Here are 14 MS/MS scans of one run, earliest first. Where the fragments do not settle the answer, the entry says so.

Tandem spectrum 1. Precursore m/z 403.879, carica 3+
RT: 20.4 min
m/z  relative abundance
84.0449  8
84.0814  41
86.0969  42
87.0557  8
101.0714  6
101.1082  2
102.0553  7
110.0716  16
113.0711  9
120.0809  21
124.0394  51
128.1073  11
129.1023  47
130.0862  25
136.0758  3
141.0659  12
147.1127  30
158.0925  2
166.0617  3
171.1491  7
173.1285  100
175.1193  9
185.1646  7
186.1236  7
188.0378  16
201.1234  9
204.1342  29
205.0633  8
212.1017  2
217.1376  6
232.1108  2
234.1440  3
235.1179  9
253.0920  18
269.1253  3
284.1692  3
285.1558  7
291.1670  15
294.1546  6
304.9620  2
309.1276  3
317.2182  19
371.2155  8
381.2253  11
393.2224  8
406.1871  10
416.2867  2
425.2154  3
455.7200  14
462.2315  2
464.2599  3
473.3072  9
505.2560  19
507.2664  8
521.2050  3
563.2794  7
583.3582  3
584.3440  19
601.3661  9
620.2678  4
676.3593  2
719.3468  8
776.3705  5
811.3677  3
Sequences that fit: {"SIVVH(+57.02)NPDGSK": 0.50, "SIVVHNPD(+57.02)GSK": 0.20}
The peaks do not settle the modification site.
Assigned peaks (first sequence): a2 at 173.1285, y1-H2O at 129.1023, immonium L/I at 86.0969, immonium K-NH3 at 84.0814, y1 at 147.1127, y1-NH3 at 130.0862, y9++ at 505.2560, immonium H at 110.0716, y3 at 291.1670, y8++ at 455.7200, y4 at 406.1871, b2 at 201.1234, int VVH(+57.02)N at 507.2664, int VVH(+57.02) at 393.2224, immonium N at 87.0557, y2 at 234.1440, y7 at 811.3677, immonium K at 101.1082

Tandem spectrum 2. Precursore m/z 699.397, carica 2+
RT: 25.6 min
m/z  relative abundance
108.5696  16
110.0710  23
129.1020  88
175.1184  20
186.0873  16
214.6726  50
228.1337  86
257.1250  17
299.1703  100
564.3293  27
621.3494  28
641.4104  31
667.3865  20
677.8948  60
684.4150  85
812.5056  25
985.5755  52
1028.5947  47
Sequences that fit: {"INAASEKPK(+43.01)QLR": 0.80}
Assigned peaks: b3 at 299.1703, b2 at 228.1337, y5 at 684.4150, y6 at 812.5056, y1 at 175.1184, y5-NH3 at 667.3865, int NAA at 257.1250, int NA at 186.0873

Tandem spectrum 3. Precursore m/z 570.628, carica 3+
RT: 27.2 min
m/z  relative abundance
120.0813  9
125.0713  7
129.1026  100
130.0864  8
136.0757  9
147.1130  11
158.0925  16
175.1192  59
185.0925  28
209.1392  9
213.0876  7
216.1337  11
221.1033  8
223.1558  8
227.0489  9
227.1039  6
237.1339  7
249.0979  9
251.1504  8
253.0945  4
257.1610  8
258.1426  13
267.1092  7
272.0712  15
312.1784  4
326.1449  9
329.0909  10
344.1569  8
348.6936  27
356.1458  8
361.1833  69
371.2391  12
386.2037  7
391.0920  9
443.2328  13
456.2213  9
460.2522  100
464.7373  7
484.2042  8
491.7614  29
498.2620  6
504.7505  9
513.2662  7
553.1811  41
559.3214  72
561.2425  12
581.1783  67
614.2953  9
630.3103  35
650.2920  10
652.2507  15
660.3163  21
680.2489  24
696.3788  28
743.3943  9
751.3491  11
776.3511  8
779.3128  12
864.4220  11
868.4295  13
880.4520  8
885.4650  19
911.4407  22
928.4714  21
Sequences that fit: {"SKFSELHHLPEEQK via the M+1 peak": 0.90}
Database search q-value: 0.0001
Assigned peaks: y1-H2O at 129.1026, y5 at 630.3103, y2-NH3 at 258.1426, b2 at 216.1337, y1 at 147.1130, immonium F at 120.0813, y6 at 743.3943, y7 at 880.4520, y1-NH3 at 130.0864, y2-H2O at 257.1610, y3-H2O at 386.2037

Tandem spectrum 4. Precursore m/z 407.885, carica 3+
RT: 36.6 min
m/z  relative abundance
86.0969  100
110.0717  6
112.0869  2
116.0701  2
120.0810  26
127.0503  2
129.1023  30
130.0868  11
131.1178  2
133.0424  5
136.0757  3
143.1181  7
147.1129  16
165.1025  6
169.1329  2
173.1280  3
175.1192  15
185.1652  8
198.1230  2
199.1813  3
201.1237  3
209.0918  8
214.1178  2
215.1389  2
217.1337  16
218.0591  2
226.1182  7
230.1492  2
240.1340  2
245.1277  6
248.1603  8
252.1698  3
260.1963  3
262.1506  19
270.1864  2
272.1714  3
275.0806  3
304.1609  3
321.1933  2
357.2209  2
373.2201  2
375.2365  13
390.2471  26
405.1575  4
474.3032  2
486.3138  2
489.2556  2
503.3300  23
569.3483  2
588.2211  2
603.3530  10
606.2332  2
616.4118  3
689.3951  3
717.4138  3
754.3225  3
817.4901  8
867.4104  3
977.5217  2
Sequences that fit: {"PFC(+57.02)GGSLISRK": 0.99}
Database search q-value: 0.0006
Assigned peaks: immonium L/I at 86.0969, y1-H2O at 129.1023, y3 at 390.2471, immonium F at 120.0810, y4 at 503.3300, y1 at 147.1129, a2 at 217.1337, y1-NH3 at 130.0868, y8 at 817.4901, b2 at 245.1277, immonium C(cam) at 133.0424, b3 at 405.1575, int C(+57.02)GG at 275.0806, int SL at 201.1237, y5 at 616.4118, int SL-CO at 173.1280, y4++ at 252.1698, int C(+57.02)G at 218.0591, y3-NH3 at 373.2201, b6 at 606.2332, y9 at 977.5217, y9++ at 489.2556, b6-H2O at 588.2211, immonium R-NH3 at 112.0869

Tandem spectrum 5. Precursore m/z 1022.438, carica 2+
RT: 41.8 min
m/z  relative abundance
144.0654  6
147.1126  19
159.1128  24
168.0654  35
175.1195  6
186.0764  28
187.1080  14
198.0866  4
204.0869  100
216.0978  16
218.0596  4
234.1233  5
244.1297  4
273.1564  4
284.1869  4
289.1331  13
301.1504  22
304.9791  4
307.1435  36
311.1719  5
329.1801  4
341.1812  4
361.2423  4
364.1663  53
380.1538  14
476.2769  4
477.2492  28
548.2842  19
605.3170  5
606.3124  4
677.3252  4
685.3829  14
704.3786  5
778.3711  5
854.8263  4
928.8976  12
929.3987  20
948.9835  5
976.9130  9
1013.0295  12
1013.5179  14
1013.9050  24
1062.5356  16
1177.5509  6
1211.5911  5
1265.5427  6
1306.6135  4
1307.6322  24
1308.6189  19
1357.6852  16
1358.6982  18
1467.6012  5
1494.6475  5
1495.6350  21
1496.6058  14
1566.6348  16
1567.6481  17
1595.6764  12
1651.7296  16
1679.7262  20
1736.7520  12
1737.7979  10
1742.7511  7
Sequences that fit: {"SVNFC(+57.02)EEDRQTEALGC(+57.02)K via the M+1 peak": 0.90}
Assigned peaks: y3 at 364.1663, y2 at 307.1435, y4 at 477.2492, a2 at 159.1128, b3 at 301.1504, b12 at 1495.6350, y15++ 13C at 929.3987, b14 at 1679.7262, y1 at 147.1126, y5 at 548.2842, b13 13C at 1567.6481, b13 at 1566.6348, a14 at 1651.7296, y9 at 1062.5356, b2 at 187.1080, y2-H2O at 289.1331, b15 at 1736.7520, y15++ at 928.8976, y13 at 1595.6764, y14 at 1742.7511, y10 at 1177.5509, b10 at 1265.5427, y7 at 778.3711, y11 at 1306.6135, a3 at 273.1564, int GC(+57.02) at 218.0596, y6 at 677.3252

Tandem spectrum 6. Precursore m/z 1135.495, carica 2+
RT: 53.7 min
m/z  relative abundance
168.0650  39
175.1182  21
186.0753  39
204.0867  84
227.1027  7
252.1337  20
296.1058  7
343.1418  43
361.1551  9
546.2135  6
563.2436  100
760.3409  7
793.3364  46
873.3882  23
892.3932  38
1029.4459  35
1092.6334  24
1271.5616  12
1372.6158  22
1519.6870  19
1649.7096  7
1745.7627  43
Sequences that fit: {"LSC(+57.02)YPEFTNQHVTEPMC(+57.02)R via the M+1 peak": 0.99}
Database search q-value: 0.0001
Assigned peaks: y4 at 563.2436, y6 at 793.3364, y14 at 1745.7627, b3-H2O at 343.1418, y7 at 892.3932, y8 at 1029.4459, y14++ at 873.3882, y11 at 1372.6158, y1 at 175.1182, y12 at 1519.6870, y10 at 1271.5616, b3 at 361.1551, y12++ at 760.3409, int PE at 227.1027, y4-NH3 at 546.2135

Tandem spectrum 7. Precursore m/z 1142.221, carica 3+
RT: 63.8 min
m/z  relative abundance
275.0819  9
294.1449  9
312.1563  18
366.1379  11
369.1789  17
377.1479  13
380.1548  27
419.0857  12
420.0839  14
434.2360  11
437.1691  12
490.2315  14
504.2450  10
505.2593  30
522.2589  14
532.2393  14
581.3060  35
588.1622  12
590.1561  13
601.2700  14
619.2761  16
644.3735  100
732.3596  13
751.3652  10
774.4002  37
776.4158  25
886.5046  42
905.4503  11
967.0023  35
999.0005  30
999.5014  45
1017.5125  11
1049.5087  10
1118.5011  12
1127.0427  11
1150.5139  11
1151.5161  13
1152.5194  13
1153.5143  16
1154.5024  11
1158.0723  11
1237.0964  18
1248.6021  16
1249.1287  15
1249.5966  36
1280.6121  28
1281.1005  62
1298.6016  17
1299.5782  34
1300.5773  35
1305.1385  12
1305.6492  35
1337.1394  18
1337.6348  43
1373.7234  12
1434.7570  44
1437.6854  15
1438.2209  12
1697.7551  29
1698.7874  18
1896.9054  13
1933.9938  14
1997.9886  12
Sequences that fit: {"EISGYSIISC(+57.02)SQTPHEM(+15.99)IEMQVNKPLTTGR via the M+2 peak": 0.70, "EISGYSIISC(+57.02)SQTPHEMIEM(+15.99)QVNKPLTTGR via the M+2 peak": 0.15, "EISGYSIISC(+57.02)SQ(+0.98)TPHEM(+15.99)IEMQVNKPLTTGR via the M+1 peak": 0.05}
Assigned peaks (first sequence): y6 at 644.3735, y17++ 13C at 999.5014, y23++ 13C at 1337.6348, y8 at 886.5046, y23-CH4SO++ 13C at 1305.6492, y17-CH4SO++ at 967.0023, y17++ at 999.0005, y22++ at 1280.6121, b3-H2O at 312.1563, y21++ at 1237.0964, y23++ at 1337.1394, b4-H2O at 369.1789, y22-CH4SO++ at 1248.6021, b6-H2O at 619.2761, b5-H2O at 532.2393, b7-H2O at 732.3596, y23-CH4SO++ at 1305.1385, y12 at 1373.7234, y4 at 434.2360, y18++ at 1049.5087

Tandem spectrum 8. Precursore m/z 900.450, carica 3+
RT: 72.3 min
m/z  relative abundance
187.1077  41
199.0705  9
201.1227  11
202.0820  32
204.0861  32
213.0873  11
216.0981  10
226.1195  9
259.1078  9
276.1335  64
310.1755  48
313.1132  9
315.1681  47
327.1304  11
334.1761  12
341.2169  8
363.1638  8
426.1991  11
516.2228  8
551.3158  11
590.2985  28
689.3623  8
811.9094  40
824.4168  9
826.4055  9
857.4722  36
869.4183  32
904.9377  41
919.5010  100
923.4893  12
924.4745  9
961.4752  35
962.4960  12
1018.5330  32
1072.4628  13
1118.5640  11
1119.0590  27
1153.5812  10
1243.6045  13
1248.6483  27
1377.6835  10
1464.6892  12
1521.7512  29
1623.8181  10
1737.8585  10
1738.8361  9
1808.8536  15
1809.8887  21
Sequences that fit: {"SVFQSN(+0.98)LLADTGSETEVPRDLQYK via the M+1 peak": 0.50, "SVFQSNLLADTGSETEVPRDLQYK via the M+2 peak": 0.35, "SVFQ(+0.98)SNLLADTGSETEVPRDLQYK via the M+1 peak": 0.05}
Deamidation and a 13C precursor both add about 1 Da.
Assigned peaks (first sequence): y7 at 919.5010, int FQ at 276.1335, y2 at 310.1755, y16++ at 904.9377, b2 at 187.1077, y14++ at 811.9094, y17++ at 961.4752, y15++ at 869.4183, y13 at 1521.7512, y10 at 1248.6483, y20++ at 1119.0590, y16 at 1808.8536, b3 at 334.1761, y4 at 551.3158, int QS at 216.0981, y15 at 1737.8585, y11 at 1377.6835, y11++ at 689.3623, int FQS at 363.1638

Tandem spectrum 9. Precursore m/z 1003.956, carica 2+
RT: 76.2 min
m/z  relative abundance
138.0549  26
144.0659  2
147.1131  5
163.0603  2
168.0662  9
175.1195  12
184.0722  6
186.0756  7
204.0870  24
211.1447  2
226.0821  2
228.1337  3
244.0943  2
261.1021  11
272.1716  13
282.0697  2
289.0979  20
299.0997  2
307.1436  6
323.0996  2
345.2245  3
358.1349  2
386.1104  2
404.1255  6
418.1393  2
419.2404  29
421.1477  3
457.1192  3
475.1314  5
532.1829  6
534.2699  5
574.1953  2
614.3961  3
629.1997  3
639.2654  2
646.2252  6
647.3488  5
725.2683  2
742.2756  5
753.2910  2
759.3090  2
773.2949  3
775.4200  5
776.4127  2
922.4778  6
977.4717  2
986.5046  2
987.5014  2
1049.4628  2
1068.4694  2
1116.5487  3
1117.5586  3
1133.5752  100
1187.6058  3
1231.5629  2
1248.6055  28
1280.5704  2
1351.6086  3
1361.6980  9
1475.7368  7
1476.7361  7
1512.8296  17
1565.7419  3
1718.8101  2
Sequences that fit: {"NC(+71.04)DQNIDPNFQLDFPR": 0.75}
Assigned peaks: y9 at 1133.5752, y3 at 419.2404, y10 at 1248.6055, b2 at 289.0979, y2 at 272.1716, y1 at 175.1195, a2 at 261.1021, y11 at 1361.6980, y12 13C at 1476.7361, y12 at 1475.7368, b4 at 532.1829, b5 at 646.2252, b3 at 404.1255, y7 at 922.4778, b6-NH3 at 742.2756, y5 at 647.3488, y4 at 534.2699, y6 at 775.4200, b5-NH3 at 629.1997, y9-NH3 13C at 1117.5586, y9-NH3 at 1116.5487, int NI at 228.1337, int C(+71.04)DQ at 418.1393, y14 at 1718.8101, y10-NH3 at 1231.5629, b6 at 759.3090, int DQN at 358.1349, int DQ at 244.0943, b3-H2O at 386.1104

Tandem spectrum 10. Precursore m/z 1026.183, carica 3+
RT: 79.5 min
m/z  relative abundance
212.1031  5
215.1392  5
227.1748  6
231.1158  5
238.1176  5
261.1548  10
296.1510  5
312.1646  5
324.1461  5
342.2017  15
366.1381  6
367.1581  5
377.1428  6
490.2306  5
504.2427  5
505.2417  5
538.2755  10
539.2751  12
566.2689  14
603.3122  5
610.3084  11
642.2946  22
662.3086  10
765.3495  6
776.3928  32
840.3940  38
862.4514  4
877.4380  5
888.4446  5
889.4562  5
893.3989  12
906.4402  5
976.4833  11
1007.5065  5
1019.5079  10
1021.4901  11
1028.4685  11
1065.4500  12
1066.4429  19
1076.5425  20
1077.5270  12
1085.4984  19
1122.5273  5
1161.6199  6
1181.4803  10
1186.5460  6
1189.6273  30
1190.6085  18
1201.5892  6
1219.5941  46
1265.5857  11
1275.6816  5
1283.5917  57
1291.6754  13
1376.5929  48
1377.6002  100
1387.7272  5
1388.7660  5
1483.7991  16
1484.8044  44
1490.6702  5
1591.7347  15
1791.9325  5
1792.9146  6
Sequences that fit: {"ILDFNPGPDKYFTLGLPTGSTPM(+15.99)GTYQK via the M+2 peak": 0.85}
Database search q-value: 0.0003
Assigned peaks: y12 at 1283.5917, y12-CH4SO at 1219.5941, y7 at 840.3940, y7-CH4SO at 776.3928, y12++ at 642.2946, y10 at 1085.4984, b3 at 342.2017, y4 at 539.2751, y10-CH4SO at 1021.4901, y12-H2O at 1265.5857, y9 at 1028.4685, p-H2O+++ at 1019.5079, b2 at 227.1748, int DFN at 377.1428, y11 at 1186.5460, b5 at 603.3122, int LDFN at 490.2306, int PDKY 13C at 505.2417, int PDKY at 504.2427, int PGPD at 367.1581, y8-CH4SO at 877.4380, b16 at 1791.9325

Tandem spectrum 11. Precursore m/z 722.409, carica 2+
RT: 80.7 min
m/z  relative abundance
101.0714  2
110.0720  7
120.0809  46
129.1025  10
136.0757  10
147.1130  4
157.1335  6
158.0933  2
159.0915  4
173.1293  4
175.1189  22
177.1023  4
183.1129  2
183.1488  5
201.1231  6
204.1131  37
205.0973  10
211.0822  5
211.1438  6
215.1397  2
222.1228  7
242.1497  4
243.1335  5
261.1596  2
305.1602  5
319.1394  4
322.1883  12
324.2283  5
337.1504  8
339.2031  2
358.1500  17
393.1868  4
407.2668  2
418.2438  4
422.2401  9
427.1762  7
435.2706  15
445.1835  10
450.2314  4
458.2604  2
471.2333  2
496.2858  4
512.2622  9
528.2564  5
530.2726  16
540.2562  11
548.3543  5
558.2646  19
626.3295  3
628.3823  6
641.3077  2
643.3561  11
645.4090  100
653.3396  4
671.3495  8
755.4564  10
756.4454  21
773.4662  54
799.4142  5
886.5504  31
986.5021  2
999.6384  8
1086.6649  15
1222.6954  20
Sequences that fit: {"FGH(+15.99)SLIQPILFR": 0.90}
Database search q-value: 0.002
Assigned peaks: y5 at 645.4090, y6 at 773.4662, immonium F at 120.0809, y7 at 886.5504, y1 at 175.1189, y6-NH3 at 756.4454, y10-NH3 at 1222.6954, b5 at 558.2646, b3 at 358.1500, a5 at 530.2726, y3 at 435.2706, y9 at 1086.6649, y2 at 322.1883, b5-H2O at 540.2562, a6 at 643.3561, b4 at 445.1835, b2 at 205.0973, y8 at 999.6384, b6 at 671.3495, immonium H at 110.0720, b4-H2O at 427.1762, int PI at 211.1438, int SL at 201.1231, y5-NH3 at 628.3823, int PI-CO at 183.1488, int PIL at 324.2283, b7 at 799.4142, y4 at 548.3543, int GH(+15.99) at 211.0822, y2-NH3 at 305.1602, y3-NH3 at 418.2438, int IQ at 242.1497, int SL-CO at 173.1293, a2 at 177.1023, b6-H2O at 653.3396, int LF at 261.1596, immonium Q at 101.0714, int SL-H2O at 183.1129, int IQP at 339.2031, y1-NH3 at 158.0933

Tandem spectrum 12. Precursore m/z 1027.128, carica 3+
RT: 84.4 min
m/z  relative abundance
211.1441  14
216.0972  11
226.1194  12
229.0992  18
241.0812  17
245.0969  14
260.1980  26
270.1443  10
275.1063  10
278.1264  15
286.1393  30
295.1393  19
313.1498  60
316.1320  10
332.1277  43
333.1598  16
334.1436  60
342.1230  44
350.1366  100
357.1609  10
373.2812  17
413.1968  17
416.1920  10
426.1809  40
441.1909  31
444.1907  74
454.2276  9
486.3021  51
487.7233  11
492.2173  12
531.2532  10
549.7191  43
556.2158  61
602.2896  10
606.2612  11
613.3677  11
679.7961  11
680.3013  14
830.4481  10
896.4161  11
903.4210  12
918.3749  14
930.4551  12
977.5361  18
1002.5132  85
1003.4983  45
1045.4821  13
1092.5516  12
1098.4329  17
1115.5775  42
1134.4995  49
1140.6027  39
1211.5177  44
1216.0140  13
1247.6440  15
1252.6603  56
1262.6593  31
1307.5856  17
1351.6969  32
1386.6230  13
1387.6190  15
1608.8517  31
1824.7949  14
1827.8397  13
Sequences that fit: {"MPSQPASGFAAFGTAGFGHADFDYISVM(+15.99)PS": 0.85}
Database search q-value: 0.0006
Assigned peaks: y3 at 350.1366, b4 at 444.1907, int SVM(+15.99) at 334.1436, int PSQ at 313.1498, b23++ at 1134.4995, y3-H2O at 332.1277, b4-H2O at 426.1809, y3-CH4SO at 286.1393, int PSQ-H2O at 295.1393, b2 at 229.0992, b26-NH3++ at 1307.5856, b24++ at 1216.0140, b11 at 1045.4821, b9 at 903.4210, int ASG at 216.0972, int PASGFA at 531.2532, b3 at 316.1320

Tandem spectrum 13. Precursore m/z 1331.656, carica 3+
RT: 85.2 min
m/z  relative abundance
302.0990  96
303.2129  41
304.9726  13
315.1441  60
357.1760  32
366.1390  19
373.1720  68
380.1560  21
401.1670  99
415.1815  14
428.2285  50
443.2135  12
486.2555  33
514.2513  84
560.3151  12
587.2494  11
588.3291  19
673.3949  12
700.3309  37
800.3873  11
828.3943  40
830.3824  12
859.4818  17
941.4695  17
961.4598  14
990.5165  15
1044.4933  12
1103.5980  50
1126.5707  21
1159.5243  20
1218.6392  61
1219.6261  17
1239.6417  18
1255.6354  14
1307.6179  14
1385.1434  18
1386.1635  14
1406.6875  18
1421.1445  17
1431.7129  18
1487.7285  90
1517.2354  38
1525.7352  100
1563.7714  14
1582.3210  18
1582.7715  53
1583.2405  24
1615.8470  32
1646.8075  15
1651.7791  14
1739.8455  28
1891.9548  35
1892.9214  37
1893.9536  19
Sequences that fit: {"ADDVIWQIPIAC(+57.02)TSATELDFEKGPDDIMWLQEKR via the M+2 peak": 0.99}
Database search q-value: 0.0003
Assigned peaks: y26++ at 1525.7352, b4 at 401.1670, b3 at 302.0990, y12 at 1487.7285, b5 at 514.2513, a4 at 373.1720, y9 at 1218.6392, int WQ at 315.1441, int IWQ at 428.2285, y8 at 1103.5980, y2 at 303.2129, b7 at 828.3943, y26-NH3++ at 1517.2354, b6 at 700.3309, y15 at 1891.9548, a5 at 486.2555, y13 at 1615.8470, y32-H2O++ at 1893.9536, y23++ at 1385.1434, y6 at 859.4818, b8 at 941.4695, y7 at 990.5165, y5 at 673.3949, y4 at 560.3151, int DDVI at 443.2135

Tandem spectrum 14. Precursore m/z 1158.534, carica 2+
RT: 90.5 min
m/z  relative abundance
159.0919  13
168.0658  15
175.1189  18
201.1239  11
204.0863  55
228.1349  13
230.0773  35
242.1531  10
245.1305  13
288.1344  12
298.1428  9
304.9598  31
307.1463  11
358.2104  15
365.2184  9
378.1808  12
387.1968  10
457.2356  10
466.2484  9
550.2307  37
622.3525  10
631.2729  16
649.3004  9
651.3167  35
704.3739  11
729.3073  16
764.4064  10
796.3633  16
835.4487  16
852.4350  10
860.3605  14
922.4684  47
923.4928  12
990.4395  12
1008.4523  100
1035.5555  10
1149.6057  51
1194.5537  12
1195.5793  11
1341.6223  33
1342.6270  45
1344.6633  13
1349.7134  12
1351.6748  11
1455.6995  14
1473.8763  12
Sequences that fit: {"DNIDEAAMIFSVPDFVGDAC(+57.02)K via the M+2 peak": 0.90}
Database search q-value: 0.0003
Assigned peaks: y9 at 1008.4523, y12 13C at 1342.6270, y5 at 550.2307, b2 at 230.0773, y12 at 1341.6223, y7 at 796.3633, b7 at 729.3073, int PDFVGD at 631.2729, b8 at 860.3605, y3 at 378.1808, y11 at 1194.5537, y9-H2O at 990.4395, y2 at 307.1463, y6 at 649.3004

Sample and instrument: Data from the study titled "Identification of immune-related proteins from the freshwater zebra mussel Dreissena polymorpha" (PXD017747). Organism of origin: Dreissena polymorpha. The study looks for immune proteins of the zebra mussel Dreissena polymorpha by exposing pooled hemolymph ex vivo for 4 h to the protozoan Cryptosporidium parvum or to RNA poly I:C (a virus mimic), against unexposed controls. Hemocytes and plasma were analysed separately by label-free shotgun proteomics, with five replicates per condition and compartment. Enzymatic digestion was performed using trypsin. Spectra from Q Exactive HF.